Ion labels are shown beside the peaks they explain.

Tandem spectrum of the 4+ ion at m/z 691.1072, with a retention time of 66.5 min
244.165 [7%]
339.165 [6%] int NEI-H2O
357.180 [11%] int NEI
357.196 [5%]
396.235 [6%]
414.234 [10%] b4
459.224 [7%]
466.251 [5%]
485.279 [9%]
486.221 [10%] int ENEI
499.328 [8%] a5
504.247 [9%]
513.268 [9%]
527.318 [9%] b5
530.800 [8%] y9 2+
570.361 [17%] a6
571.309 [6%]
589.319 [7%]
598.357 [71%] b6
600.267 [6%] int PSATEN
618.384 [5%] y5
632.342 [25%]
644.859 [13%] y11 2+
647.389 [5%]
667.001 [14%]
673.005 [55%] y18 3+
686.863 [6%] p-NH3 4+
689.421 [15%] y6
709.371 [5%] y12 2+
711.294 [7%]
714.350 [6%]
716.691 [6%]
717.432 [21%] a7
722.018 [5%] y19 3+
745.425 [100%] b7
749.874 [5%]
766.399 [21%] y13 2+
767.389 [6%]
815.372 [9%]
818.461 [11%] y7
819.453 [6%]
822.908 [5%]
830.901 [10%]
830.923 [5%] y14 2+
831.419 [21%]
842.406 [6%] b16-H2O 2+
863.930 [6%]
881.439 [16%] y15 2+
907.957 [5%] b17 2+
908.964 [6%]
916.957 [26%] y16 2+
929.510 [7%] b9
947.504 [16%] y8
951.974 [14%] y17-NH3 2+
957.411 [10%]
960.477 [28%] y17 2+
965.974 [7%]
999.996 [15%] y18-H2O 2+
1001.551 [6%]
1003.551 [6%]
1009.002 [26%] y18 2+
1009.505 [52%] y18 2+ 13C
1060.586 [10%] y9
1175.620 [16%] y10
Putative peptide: LKGDIAFPSATENEIDIEEAKELTK
Estimated confidence: almost certain
Runners-up: none in contention
Theoretical neutral mass: 2760.4069 Da; Mass error: -2.6 ppm; Backbone bonds with an ion: 17 of 24; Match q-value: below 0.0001; Residues whose order the peaks leave open: L1-D4, K21-K25

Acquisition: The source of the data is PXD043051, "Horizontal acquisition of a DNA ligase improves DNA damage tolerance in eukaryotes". This sample is of Adineta vaga origin. The protease here was trypsin. Spectra from timsTOF Pro.